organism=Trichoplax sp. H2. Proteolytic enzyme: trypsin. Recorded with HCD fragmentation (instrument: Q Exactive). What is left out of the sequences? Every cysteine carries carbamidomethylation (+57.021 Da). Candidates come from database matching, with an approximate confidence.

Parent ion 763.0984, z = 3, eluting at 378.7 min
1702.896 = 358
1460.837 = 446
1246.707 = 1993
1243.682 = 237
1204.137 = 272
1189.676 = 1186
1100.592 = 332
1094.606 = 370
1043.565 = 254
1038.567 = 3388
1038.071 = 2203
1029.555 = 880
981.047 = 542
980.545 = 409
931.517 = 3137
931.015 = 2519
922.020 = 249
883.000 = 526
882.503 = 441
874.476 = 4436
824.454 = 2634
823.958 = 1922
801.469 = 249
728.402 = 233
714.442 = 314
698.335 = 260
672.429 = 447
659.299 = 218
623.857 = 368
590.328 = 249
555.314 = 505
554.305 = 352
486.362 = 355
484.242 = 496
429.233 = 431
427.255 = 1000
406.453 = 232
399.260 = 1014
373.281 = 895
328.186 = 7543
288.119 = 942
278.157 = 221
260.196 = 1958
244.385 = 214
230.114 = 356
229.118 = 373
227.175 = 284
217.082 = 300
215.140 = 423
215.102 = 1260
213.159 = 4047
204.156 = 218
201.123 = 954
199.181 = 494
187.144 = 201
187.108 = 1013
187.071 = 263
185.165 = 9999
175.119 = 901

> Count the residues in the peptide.
Length: 21 residues.

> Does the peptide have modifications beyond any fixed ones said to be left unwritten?
None to report.

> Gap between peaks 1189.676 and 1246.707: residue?
The separation is 57.031, consistent with glycine (G) at residue mass 57.021.

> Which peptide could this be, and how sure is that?
1) VIDVLTGETLGPYKEGEILLK: confident

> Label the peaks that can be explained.
185.165: a_2
187.071: internal GE
187.108: internal DV-CO
187.144: y_3++
199.181: internal IL-CO
201.123: internal ID-CO
213.159: b_2
215.102: internal DV
215.140: internal LT
227.175: internal IL
229.118: internal ID
260.196: y_2
288.119: internal TGE
328.186: b_3
373.281: y_3
399.260: a_4
427.255: b_4
429.233: internal DVLT
486.362: y_4
623.857: y_11++
672.429: y_6
801.469: y_7
823.958: y_15++
824.454: y_15++ 13C
874.476: y_16++
922.020: y_17-H2O++
931.015: y_17++
931.517: y_17++ 13C
980.545: y_18++
981.047: y_18++ 13C
1029.555: y_19-NH3++
1038.071: y_19++
1038.567: y_19++ 13C
1094.606: y_20++
1189.676: y_10
1246.707: y_11
1460.837: y_13